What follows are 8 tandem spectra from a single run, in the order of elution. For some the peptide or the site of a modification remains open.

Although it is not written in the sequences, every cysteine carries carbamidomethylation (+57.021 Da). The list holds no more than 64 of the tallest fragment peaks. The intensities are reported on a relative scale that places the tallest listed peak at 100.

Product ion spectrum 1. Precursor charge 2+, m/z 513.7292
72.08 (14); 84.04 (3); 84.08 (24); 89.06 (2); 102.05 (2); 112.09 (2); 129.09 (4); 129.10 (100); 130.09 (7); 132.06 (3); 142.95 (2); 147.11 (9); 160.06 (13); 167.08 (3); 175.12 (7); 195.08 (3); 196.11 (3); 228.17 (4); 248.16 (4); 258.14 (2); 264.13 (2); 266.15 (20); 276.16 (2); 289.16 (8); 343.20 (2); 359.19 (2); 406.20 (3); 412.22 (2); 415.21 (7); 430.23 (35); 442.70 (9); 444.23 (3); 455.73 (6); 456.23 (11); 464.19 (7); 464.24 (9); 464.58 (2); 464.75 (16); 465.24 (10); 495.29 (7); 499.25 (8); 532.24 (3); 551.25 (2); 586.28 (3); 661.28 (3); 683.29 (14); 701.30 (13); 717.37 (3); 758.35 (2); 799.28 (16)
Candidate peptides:
#1 VKDSS[Phospho]PGEK (toss-up, 60%)
#2 VKDS[Phospho]SPGEK (toss-up, 40%)
The site of the modification is ambiguous.
Matched peaks (top candidate): 147.11 y1 +K, 276.16 y2 +E, 799.28 y7, 464.19 y8++ +K, 228.17 b2 +VK, 343.20 b3 +D, 430.23 b4 +S, 129.10 y1-H2O, 130.09 y1-NH3, 258.14 y2-H2O, 586.28 y6-H3PO4, 701.30 y7-H3PO4, 415.21 y8-H3PO4++, 412.22 b4-H2O, 499.25 b5-H3PO4, 464.75 p-H3PO4++, 72.08 V immonium, 84.04 E-H2O immonium, 84.08 K-NH3 immonium, 102.05 E immonium

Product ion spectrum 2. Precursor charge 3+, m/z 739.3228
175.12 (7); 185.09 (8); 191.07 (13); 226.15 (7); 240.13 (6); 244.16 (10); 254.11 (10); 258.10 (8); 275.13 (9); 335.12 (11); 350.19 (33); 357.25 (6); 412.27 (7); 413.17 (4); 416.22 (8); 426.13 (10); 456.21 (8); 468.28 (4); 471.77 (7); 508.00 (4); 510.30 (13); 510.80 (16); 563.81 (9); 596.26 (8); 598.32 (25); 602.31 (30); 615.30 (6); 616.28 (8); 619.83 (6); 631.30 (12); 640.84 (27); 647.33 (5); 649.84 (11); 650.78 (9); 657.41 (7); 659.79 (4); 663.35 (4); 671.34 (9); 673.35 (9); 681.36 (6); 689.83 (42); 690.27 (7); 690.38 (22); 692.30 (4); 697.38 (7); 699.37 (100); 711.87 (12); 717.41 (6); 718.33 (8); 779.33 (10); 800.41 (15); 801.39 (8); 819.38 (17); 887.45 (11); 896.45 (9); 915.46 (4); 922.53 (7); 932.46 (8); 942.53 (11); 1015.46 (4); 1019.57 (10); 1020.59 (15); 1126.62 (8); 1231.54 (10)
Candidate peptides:
#1 KSASQESTLS[Phospho]DDSTPPSSSPK (very likely, 90%)
Stretches of unproven order: K1-E6, S10-D12, P16-S19, P20-K21
Matched peaks: 244.16 y2 +PK, 602.31 y6, 699.37 y7 +P, 350.19 y7++, 800.41 y8 +T, 887.45 y9 +S, 631.30 b6, 718.33 b7 +S, 819.38 b8 +T, 932.46 b9 +L, 226.15 y2-H2O, 681.36 y7-H2O, 1231.54 b12-H3PO4, 616.28 b12-H3PO4++, 659.79 b13-H3PO4++, 456.21 internal PPSSS

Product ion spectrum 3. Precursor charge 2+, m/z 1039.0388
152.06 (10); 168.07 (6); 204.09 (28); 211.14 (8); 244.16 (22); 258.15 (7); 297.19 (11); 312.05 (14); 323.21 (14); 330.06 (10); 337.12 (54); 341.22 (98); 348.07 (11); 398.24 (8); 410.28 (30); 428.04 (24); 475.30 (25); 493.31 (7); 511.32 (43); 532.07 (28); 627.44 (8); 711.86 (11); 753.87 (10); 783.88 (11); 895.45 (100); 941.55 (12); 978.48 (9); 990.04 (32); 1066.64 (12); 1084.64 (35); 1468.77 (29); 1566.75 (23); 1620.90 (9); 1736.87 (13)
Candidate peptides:
#1 IPAKTPPAPKT[Phospho]PPSSGEPPK (very likely, 90%)
Stretches of unproven order: I1-P2, A3-K4, P6-T11, P12-E17, P19-K20
Matched peaks: 244.16 y2 +PK, 341.22 y3 +P, 895.45 y9, 1566.75 y15, 783.88 y15++, 211.14 b2 +IP, 410.28 b4 +AK, 511.32 b5 +T, 1736.87 b17, 323.21 y3-H2O, 978.48 y10-H3PO4, 1468.77 y15-H3PO4, 493.31 b5-H2O, 1084.64 b11-H3PO4, 990.04 p-H3PO4++, 297.19 internal PAK

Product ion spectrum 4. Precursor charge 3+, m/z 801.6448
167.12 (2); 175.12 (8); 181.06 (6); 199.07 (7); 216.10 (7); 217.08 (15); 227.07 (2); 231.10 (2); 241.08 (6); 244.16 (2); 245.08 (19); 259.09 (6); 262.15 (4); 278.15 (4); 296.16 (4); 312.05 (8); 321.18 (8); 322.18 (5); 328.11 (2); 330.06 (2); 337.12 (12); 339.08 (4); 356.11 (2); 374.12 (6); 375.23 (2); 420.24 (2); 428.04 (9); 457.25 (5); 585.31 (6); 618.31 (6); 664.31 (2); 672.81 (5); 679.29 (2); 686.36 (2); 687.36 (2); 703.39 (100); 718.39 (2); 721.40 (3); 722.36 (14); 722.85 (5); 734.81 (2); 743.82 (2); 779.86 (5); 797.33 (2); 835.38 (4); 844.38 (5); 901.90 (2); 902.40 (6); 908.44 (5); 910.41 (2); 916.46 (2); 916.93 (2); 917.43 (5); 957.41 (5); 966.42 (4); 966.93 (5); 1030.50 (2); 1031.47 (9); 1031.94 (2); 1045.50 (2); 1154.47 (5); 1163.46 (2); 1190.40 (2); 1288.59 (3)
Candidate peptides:
#1 DEEEDEDVS[Phospho]TEHWHQGPQR (toss-up, 60%)
#2 DEEEDEDVST[Phospho]EHWHQGPQR (long shot, 35%)
The site of the modification is ambiguous.
Matched peaks (top candidate): 175.12 y1 +R, 457.25 y4 +GPQ, 585.31 y5 +Q, 1045.50 y8 +HWH, 245.08 b2 +DE, 374.12 b3 +E, 672.81 y11-H3PO4++, 779.86 y13-H3PO4++, 844.38 y14-H3PO4++, 901.90 y15-H3PO4++, 966.42 y16-H3PO4++, 227.07 b2-H2O, 356.11 b3-H2O, 217.08 a2, 966.93 y16-H3PO4++ M+1

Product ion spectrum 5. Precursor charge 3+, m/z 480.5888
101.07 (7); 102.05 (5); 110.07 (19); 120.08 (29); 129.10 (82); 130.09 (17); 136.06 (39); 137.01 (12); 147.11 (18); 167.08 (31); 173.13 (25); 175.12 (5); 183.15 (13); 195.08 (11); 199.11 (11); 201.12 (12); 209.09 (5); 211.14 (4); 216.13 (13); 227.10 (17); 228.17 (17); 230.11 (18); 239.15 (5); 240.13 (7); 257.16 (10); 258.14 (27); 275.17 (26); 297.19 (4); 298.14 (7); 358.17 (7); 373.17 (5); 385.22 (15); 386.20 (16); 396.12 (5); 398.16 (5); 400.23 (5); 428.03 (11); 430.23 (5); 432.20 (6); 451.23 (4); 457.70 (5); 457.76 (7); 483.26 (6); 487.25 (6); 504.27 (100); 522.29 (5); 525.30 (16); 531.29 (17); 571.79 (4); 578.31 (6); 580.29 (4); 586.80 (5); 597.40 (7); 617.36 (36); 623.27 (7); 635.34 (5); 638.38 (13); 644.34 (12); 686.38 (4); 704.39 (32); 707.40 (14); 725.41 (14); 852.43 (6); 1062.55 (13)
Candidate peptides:
#1 VKS[Phospho]LDLSITQQK (near certain, 99%)
Stretches of unproven order: V1-K2, S3-D5, T9-Q10
Matched peaks: 147.11 y1 +K, 275.17 y2 +Q, 504.27 y4 +TQ, 617.36 y5 +I, 704.39 y6 +S, 228.17 b2 +VK, 623.27 b5 +S[Phospho]LD, 129.10 y1-H2O, 130.09 y1-NH3, 257.16 y2-H2O, 258.14 y2-NH3, 385.22 y3-H2O, 386.20 y3-NH3, 487.25 y4-NH3, 686.38 y6-H2O, 211.14 b2-NH3, 297.19 b3-H3PO4, 525.30 b5-H3PO4, 638.38 b6-H3PO4, 725.41 b7-H3PO4, 358.17 internal TQQ, 396.12 internal S[Phospho]LD, 430.23 internal SITQ, 101.07 Q immonium

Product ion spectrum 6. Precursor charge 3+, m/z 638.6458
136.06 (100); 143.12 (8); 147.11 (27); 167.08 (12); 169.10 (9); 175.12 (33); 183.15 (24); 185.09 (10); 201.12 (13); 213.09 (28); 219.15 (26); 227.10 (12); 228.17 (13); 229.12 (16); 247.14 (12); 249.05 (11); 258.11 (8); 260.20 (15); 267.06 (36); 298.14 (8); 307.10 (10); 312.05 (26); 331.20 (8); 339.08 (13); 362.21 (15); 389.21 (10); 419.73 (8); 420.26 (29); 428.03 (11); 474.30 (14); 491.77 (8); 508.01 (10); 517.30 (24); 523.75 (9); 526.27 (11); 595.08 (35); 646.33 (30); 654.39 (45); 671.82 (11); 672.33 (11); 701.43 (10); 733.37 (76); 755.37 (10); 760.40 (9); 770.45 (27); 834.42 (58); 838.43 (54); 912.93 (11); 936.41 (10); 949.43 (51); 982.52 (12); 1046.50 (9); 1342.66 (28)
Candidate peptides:
#1 KVFVGGLS[Phospho]PDTSEEQIK (near certain, 99%)
Stretches of unproven order: K1-V2, F3-V4, G5-L7, E14-Q15
Matched peaks: 147.11 y1 +K, 260.20 y2 +I, 517.30 y4 +EQ, 646.33 y5 +E, 733.37 y6 +S, 834.42 y7 +T, 949.43 y8 +D, 1046.50 y9 +P, 523.75 y9++, 228.17 b2 +KV, 474.30 b4 +FV, 701.43 b7 +GGL, 1342.66 y13-H3PO4, 671.82 y13-H3PO4++, 770.45 b8-H3PO4, 982.52 b10-H3PO4, 491.77 b10-H3PO4++

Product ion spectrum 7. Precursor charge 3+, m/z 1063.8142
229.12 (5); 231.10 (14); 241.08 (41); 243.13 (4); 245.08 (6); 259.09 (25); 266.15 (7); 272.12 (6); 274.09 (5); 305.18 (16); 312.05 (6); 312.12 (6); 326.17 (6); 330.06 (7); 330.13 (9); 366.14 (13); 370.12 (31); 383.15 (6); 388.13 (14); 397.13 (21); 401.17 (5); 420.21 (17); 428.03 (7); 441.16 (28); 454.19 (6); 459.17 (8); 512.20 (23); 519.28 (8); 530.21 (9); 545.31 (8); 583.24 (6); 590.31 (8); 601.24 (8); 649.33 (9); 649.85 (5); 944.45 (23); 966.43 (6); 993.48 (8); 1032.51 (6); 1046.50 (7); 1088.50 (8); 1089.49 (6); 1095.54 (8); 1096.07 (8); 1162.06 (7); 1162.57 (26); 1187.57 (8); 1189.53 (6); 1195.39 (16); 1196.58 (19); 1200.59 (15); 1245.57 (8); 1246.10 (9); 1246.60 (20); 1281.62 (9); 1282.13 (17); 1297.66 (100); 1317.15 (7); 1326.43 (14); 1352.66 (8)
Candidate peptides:
#1 EEEAAAVS[Phospho]PVEEGEEQKPPAAEELAVDTGK (very likely, 90%)
Stretches of unproven order: P9-K17, P18-A20, A21-L24, T28-K30
Matched peaks: 305.18 y3 +TGK, 420.21 y4 +D, 519.28 y5 +V, 590.31 y6 +A, 1032.51 y10, 1297.66 y13 +PPA, 649.33 y13++, 1162.06 y22++, 1245.57 y23++ +S[Phospho], 259.09 b2 +EE, 388.13 b3 +E, 459.17 b4 +A, 530.21 b5 +A, 601.24 b6 +A, 944.45 y9-NH3, 1196.58 y23-H3PO4++, 1246.10 y24-H3PO4++, 1281.62 y25-H3PO4++, 1317.15 y26-H3PO4++, 1352.66 y27-H3PO4++, 241.08 b2-H2O, 370.12 b3-H2O, 441.16 b4-H2O, 512.20 b5-H2O, 583.24 b6-H2O, 231.10 a2, 229.12 internal VE, 243.13 internal EL, 266.15 internal PPA, 272.12 internal EAA, 312.12 internal EEA-H2O, 326.17 internal PVE, 330.13 internal EEA, 401.17 internal EEAA, 1246.60 y24-H3PO4++ M+1, 1282.13 y25-H3PO4++ M+1

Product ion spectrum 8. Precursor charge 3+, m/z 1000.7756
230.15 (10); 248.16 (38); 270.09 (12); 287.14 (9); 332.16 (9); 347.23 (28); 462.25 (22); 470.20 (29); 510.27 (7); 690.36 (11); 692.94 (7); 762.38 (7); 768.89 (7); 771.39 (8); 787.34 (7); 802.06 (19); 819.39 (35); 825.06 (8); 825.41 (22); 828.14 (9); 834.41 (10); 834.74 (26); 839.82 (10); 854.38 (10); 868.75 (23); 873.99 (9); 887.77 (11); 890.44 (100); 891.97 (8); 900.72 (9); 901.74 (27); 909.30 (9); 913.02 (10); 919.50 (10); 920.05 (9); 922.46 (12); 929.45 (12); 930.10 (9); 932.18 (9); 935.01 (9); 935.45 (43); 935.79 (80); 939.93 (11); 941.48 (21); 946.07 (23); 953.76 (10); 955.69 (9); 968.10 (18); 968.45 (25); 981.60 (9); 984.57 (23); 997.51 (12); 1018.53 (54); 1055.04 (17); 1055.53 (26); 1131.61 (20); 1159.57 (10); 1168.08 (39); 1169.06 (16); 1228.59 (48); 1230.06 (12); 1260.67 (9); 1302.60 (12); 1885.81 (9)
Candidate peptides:
#1 SLMS[Phospho]S[Phospho]PEDLTKDFEELKAEEVDVTK (likely, 65%)
#2 S[Phospho]LMSS[Phospho]PEDLTKDFEELKAEEVDVTK (long shot, 25%)
#3 S[Phospho]LMS[Phospho]SPEDLTKDFEELKAEEVDVTK (long shot, 5%)
The site of the modification is ambiguous.
Matched peaks (top candidate): 248.16 y2 +TK, 347.23 y3 +V, 462.25 y4 +D, 690.36 y6 +EV, 819.39 y7 +E, 890.44 y8 +A, 1018.53 y9 +K, 1131.61 y10 +L, 1260.67 y11 +E, 768.89 y13++ +FE, 997.51 y17++, 1055.04 y18++ +D, 1168.08 y20++ +PE, 332.16 b3 +SLM, 230.15 y2-H2O, 1159.57 y20-NH3++, 909.30 b8-H3PO4, 968.10 p-H3PO4+++, 1055.53 y18++ M+1

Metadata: Organisms in this study: Macaca mulatta and Rattus norvegicus. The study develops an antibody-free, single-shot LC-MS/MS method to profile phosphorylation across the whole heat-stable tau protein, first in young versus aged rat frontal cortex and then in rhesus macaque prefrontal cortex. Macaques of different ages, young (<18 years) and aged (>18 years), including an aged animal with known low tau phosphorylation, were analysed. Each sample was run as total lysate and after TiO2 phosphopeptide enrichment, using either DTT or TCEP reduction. Sample details: material: dorsolateral prefrontal cortex; time: 7 years of age; age group: young; extract: heat-stable fraction, TiO2 phosphopeptide enrichment. Digestion enzyme: trypsin. MS instrument: Q Exactive.